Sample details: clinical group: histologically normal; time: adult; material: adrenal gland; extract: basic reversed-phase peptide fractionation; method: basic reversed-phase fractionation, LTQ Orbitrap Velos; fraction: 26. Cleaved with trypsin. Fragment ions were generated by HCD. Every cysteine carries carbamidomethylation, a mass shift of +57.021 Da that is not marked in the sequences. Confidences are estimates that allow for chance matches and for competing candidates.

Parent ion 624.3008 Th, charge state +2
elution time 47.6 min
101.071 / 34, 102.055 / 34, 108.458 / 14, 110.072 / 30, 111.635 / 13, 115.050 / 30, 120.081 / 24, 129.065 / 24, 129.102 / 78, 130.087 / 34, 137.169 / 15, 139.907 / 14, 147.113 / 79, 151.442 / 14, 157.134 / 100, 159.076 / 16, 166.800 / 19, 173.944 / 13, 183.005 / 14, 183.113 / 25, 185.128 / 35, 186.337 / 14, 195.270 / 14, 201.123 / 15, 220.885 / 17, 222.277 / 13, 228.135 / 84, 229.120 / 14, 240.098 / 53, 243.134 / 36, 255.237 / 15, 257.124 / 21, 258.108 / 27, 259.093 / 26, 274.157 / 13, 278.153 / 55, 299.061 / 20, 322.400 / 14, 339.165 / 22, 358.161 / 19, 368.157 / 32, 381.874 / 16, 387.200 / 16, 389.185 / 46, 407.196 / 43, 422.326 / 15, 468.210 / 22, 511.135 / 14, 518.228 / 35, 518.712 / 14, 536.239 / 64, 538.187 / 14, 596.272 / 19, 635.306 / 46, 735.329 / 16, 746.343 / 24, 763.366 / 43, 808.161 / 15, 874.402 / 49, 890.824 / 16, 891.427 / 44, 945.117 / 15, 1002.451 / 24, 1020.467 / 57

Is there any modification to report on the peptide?
Affirmative: carbamylation on the N-terminus.

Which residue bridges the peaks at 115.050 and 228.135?
Observed 113.085, residue mass 113.084, matched to leucine or isoleucine (L/I).

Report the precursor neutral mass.
1246.587 Da, the result of (m/z minus 1.00728) times 2.

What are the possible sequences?
- [Carbamyl]-ALEQQVEEMK, 99%

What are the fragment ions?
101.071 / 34 imm Q, 102.055 / 34 imm E, 108.458 / 14 ?, 110.072 / 30 ?, 111.635 / 13 ?, 115.050 / 30 b1, 120.081 / 24 ?, 129.065 / 24 ?, 129.102 / 78 y1-H2O, 130.087 / 34 y1-NH3, 137.169 / 15 ?, 139.907 / 14 ?, 147.113 / 79 y1, 151.442 / 14 ?, 157.134 / 100 ?, 159.076 / 16 ?, 166.800 / 19 ?, 173.944 / 13 ?, 183.005 / 14 ?, 183.113 / 25 ?, 185.128 / 35 ?, 186.337 / 14 ?, 195.270 / 14 ?, 201.123 / 15 internal VE-CO, 220.885 / 17 ?, 222.277 / 13 ?, 228.135 / 84 b2, 229.120 / 14 internal VE, 240.098 / 53 internal EQ-H2O, 243.134 / 36 internal LE, 255.237 / 15 ?, 257.124 / 21 internal QQ, 258.108 / 27 internal EQ, 259.093 / 26 internal EE, 274.157 / 13 ?, 278.153 / 55 y2, 299.061 / 20 ?, 322.400 / 14 ?, 339.165 / 22 b3-H2O, 358.161 / 19 internal VEE, 368.157 / 32 ?, 381.874 / 16 ?, 387.200 / 16 ?, 389.185 / 46 y3-H2O, 407.196 / 43 y3, 422.326 / 15 ?, 468.210 / 22 b4-NH3, 511.135 / 14 ?, 518.228 / 35 y4-H2O, 518.712 / 14 ?, 536.239 / 64 y4, 538.187 / 14 ?, 596.272 / 19 b5-NH3, 635.306 / 46 y5, 735.329 / 16 ?, 746.343 / 24 y6-NH3, 763.366 / 43 y6, 808.161 / 15 ?, 874.402 / 49 y7-NH3, 890.824 / 16 ?, 891.427 / 44 y7, 945.117 / 15 ?, 1002.451 / 24 y8-H2O, 1020.467 / 57 y8